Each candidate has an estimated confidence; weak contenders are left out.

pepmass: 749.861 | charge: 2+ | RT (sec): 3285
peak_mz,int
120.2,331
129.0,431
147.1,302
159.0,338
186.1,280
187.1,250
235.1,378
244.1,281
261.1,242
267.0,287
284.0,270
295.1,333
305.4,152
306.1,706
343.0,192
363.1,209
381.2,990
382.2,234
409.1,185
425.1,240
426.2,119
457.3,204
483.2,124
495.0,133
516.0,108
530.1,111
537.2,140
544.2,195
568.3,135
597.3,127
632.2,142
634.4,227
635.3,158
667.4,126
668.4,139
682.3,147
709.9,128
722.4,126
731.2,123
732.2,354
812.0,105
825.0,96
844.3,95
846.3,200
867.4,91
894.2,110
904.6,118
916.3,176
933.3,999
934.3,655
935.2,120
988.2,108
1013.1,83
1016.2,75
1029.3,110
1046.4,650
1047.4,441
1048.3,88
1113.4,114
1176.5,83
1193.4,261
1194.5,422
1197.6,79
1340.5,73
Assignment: SAFFLSNGMYPHK 99%
Bonds covered: 10 of 12; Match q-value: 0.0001; Order not shown by the fragments: S1-A2, G8-M9
Fragment assignments: F immonium at 120.2, y1-H2O at 129.0, y1 at 147.1, b2 at 159.0, y2-NH3 at 267.0, y2 at 284.0, b3 at 306.1, y3-H2O at 363.1, y3 at 381.2, y3 13C at 382.2, a4 at 425.1, y4 at 544.2, y10(2+) at 597.3, y6 at 732.2, y7 at 846.3, y8-NH3 at 916.3, y8 at 933.3, y8 13C at 934.3, y9 at 1046.4, y9 13C at 1047.4, y10-NH3 at 1176.5, y10 at 1193.4, b11-H2O at 1197.6, y11 at 1340.5

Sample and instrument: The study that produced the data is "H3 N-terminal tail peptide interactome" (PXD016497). Taxon: Xenopus laevis. Sample details: material: egg extract; extract: biotinylated H3.3 N-terminal tail peptide pull-down, streptavidin beads. Peptides were generated by digestion with trypsin. Setup: Orbitrap Fusion, HCD. Fragment tolerance: 0.5 m/z.